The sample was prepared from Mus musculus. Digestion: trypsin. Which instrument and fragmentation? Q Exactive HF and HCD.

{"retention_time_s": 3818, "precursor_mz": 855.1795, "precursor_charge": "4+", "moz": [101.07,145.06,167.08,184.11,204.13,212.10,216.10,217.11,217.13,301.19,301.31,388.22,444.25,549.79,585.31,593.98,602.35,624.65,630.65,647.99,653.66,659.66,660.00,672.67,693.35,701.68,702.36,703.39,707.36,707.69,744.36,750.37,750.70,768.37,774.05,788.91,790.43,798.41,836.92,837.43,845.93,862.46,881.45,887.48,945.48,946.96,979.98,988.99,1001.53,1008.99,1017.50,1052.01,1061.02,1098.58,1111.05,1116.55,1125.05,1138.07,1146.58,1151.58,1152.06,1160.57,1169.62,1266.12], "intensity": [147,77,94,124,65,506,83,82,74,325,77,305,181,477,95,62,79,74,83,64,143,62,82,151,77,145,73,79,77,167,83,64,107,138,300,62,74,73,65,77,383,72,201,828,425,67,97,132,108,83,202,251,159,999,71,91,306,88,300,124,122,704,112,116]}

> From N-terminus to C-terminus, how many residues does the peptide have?
The peptide has 32 residues.

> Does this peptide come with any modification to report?
No, nothing to report.

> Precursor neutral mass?
The value is 3416.689 Da, the product of (m/z − 1.00728) and 4.

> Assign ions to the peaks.
y2 (204.13), y3 (301.19), y4 (388.22), y6 (602.35), y7 (703.39), y8 (790.43), y9 (887.48), y9^2+ (444.25), y10 (1001.53), y11 (1098.58), y11^2+ (549.79), y12 (1169.62), y12^2+ (585.31), b14^2+ (845.93), b15^2+ (881.45), b16^2+ (945.48), b16^3+ (630.65), b17^2+ (988.99), b17^3+ (659.66), b18^2+ (1017.50), b19^2+ (1061.02), b19^3+ (707.69), b20^2+ (1125.05), b20^3+ (750.37), b21^2+ (1160.57), b21^3+ (774.05), b23^2+ (1266.12), b14-H2O^2+ (836.92), b17-H2O^2+ (979.98), b18-NH3^2+ (1008.99), b19-H2O^2+ (1052.01), b21-NH3^2+ (1152.06), int SG (145.06), int PN-CO (184.11), int PN (212.10), int QS (216.10), imm. Q (101.07), b17^3+ 13C (660.00), b20^3+ 13C (750.70)

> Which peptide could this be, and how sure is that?
ELEDLVRREHANIDAQSGSQAPNPSTTISPGK (prob. 99%)

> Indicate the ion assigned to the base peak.
That peak, m/z 1098.58, is y11: the last 11 residues (PNPSTTISPGK), charge 1+.